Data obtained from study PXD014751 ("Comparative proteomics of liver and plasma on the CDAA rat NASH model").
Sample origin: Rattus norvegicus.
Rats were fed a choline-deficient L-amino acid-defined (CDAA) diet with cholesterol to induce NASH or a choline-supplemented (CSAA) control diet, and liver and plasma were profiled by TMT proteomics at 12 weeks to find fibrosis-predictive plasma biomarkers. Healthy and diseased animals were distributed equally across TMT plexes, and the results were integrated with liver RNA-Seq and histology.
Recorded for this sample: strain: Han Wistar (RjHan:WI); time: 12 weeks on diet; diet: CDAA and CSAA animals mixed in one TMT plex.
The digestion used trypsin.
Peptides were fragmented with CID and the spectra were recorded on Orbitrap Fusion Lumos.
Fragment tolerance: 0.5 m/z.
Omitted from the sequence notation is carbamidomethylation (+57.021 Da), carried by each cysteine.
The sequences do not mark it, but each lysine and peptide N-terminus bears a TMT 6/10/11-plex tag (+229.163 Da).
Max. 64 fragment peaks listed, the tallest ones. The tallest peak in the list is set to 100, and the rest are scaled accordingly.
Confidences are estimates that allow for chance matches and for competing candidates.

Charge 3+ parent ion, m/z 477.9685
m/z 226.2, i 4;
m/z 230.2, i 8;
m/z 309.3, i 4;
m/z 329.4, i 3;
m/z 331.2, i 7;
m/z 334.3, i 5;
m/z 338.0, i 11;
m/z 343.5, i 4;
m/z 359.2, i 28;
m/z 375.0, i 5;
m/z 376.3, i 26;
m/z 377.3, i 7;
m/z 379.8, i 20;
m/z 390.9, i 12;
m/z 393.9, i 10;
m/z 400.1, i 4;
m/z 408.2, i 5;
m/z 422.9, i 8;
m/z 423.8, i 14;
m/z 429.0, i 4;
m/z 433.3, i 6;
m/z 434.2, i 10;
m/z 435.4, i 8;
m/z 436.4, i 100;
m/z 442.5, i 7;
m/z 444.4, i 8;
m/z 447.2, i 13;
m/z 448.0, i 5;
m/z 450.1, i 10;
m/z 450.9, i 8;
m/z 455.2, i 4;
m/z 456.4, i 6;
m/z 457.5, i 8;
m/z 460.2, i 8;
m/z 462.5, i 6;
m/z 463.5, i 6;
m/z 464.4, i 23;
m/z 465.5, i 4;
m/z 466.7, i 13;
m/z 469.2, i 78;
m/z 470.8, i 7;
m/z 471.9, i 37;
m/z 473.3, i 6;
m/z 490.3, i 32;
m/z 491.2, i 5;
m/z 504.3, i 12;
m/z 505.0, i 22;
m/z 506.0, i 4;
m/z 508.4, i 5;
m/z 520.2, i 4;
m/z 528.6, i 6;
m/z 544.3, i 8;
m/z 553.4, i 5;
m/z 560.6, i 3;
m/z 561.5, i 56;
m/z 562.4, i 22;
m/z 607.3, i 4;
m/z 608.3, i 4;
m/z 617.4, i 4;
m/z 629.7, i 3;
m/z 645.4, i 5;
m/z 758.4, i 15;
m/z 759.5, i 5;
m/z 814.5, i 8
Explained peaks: y1 = 376.3, y2 = 490.3, y3 = 561.5, y4++ = 338.0, b5 = 645.4, b6 = 758.4, b6++ = 379.8, b7++ = 436.4, y1-NH3 = 359.2, y1 iso1 = 377.3, y2 iso1 = 491.2, y3 iso1 = 562.4, b6 iso1 = 759.5
What it could be:
* STVGALLANK: secure, 98%
Modifications: only the fixed ones
Bond coverage: 5 of 9
Species: Rattus norvegicus